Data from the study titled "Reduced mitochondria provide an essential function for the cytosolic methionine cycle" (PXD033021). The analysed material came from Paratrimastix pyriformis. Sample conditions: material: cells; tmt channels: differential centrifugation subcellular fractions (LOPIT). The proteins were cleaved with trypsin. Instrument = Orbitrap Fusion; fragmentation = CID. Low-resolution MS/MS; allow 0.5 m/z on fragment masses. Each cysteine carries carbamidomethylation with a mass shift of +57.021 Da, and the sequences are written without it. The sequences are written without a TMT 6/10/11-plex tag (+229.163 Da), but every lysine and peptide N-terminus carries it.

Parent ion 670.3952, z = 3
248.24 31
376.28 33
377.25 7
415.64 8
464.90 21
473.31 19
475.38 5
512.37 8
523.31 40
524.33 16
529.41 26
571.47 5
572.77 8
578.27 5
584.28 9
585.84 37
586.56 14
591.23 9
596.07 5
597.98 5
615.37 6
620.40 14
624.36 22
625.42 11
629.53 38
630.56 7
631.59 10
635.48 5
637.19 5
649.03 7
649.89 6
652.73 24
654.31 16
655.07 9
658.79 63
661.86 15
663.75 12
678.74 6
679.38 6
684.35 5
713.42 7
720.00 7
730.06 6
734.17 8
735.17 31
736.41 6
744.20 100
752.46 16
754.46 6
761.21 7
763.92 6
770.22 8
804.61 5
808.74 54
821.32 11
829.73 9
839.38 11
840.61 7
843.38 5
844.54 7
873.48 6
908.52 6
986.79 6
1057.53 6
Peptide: VAATGTVVELSQTFK
Estimated confidence: 99%
PTMs: only the fixed ones; Mass error: +1.4 ppm; Share of listed intensity explained: 54%; Cleavages seen: 8 of 14; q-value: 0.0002; From protein: Ribosome biogenesis protein BMS1 (PAPYR_7840, A0ABQ8UEF3); Species: Paratrimastix pyriformis
Fragment annotation:
b13(2+): 744.20
b14-H2O(2+): 808.74
y2: 523.31
b11(2+): 629.53
b10(2+): 585.84
y1: 376.28
b13-H2O(2+): 735.17
b9(2+): 529.41
y3: 624.36
b8(2+): 464.90
y2 iso1: 524.33
y4: 752.46
b11-H2O(2+): 620.40
y3 iso1: 625.42
y5: 839.38
y9-H2O(2+): 631.59
y8(2+): 591.23
y1 iso1: 377.25
b9: 1057.53
b12-H2O(2+): 684.35